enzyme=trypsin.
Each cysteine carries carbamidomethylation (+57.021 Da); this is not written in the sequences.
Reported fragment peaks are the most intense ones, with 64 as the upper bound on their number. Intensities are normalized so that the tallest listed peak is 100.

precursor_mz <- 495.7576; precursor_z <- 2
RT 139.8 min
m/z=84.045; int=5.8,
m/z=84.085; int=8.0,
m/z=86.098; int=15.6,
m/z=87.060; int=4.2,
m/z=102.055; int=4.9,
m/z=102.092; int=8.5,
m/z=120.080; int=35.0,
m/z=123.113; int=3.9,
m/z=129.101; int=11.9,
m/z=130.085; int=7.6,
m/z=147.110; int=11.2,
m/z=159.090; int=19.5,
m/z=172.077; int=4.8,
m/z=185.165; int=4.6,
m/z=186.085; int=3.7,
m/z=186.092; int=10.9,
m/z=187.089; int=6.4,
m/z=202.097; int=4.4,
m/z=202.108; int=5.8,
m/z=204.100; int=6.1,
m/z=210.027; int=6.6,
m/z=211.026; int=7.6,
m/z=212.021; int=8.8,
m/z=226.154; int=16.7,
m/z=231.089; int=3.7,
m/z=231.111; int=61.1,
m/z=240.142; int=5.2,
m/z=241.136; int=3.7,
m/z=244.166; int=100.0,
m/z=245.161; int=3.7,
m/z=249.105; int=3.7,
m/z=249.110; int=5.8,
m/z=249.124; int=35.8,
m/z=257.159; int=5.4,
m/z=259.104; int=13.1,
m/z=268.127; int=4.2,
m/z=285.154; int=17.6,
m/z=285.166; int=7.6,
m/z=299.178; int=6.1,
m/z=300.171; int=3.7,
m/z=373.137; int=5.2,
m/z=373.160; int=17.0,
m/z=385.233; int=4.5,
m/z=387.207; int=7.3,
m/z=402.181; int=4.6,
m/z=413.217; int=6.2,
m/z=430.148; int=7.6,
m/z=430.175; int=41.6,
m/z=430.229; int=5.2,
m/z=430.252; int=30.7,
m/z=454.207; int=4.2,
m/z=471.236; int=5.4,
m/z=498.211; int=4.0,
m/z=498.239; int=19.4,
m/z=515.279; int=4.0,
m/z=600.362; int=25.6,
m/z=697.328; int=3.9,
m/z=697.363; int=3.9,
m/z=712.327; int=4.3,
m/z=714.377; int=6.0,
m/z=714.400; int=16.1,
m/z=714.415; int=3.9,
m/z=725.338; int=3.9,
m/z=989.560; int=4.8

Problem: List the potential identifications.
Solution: EFNGLWPK - 0.99

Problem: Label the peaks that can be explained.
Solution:
84.05  imm. E-H2O
86.10  imm. L/I
102.06  a1
120.08  imm. F
129.10  y1-H2O
130.09  y1-NH3
147.11  y1
159.09  imm. W
172.08  int. NG
226.15  y2-H2O
244.17  y2
249.12  a2
259.10  b2-H2O
285.15  int. NGL
300.17  int. LW
373.16  b3-H2O
413.22  y3-NH3
430.18  b4-H2O
430.25  y3
471.24  int. NGLW
600.36  y5
697.36  y6-NH3
714.40  y6

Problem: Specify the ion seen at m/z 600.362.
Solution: Peak at m/z 600.362, assigned y5: the last 5 residues (GLWPK), charge 1+.